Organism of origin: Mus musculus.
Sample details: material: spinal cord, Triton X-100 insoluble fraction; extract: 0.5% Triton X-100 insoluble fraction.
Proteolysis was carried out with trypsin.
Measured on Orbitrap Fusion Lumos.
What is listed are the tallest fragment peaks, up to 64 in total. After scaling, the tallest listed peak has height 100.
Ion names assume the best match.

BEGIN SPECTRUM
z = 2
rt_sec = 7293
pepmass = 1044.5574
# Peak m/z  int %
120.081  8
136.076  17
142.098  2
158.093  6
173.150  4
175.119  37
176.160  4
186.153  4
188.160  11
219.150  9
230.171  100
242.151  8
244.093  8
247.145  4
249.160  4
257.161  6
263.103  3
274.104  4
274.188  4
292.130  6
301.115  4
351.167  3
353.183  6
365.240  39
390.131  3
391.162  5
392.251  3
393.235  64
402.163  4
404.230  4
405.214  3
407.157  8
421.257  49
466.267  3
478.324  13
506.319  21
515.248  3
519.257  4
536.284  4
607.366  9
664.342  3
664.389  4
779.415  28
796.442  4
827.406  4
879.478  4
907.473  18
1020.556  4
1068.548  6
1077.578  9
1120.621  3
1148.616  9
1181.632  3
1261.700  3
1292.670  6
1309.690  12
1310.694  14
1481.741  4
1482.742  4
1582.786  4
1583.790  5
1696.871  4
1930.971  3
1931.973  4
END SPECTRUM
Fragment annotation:
* 120.081 = imm(F)
* 136.076 = imm(Y)
* 158.093 = y1-NH3
* 175.119 = y1
* 219.150 = int. FV-CO
* 230.171 = tag ion
* 242.151 = int. QL
* 244.093 = int. DQ
* 247.145 = int. FV
* 257.161 = y2-NH3
* 263.103 = int. DF
* 274.104 = int. TGD
* 274.188 = y2
* 292.130 = int. YQ
* 301.115 = int. GDQ
* 365.240 = a1
* 391.162 = int. QDF
* 393.235 = b1
* 402.163 = int. TGDQ
* 404.230 = y3-NH3
* 405.214 = int. LYQ
* 407.157 = int. YQD
* 421.257 = y3
* 478.324 = a2
* 506.319 = b2
* 519.257 = y4-NH3
* 536.284 = y4
* 607.366 = b3
* 664.342 = y5
* 664.389 = b4
* 779.415 = b5
* 827.406 = y6
* 879.478 = a6
* 907.473 = b6
* 1020.556 = b7
* 1068.548 = y9
* 1077.578 = b8
* 1120.621 = a9
* 1148.616 = b9
* 1181.632 = y10
* 1261.700 = b10
* 1292.670 = y11-NH3
* 1309.690 = y11
* 1310.694 = y11+i
* 1481.741 = y13
* 1482.742 = y13+i
* 1582.786 = y14
* 1583.790 = y14+i
Peptide call: [TMT6plex]-YITGDQLGALYQDFVR
How sure: firm
PTMs: a TMT 6/10/11-plex tag on the N-terminus
Intensity explained: 90%
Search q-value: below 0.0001
Observed mass: 2087.100 Da
Order taken from the database: none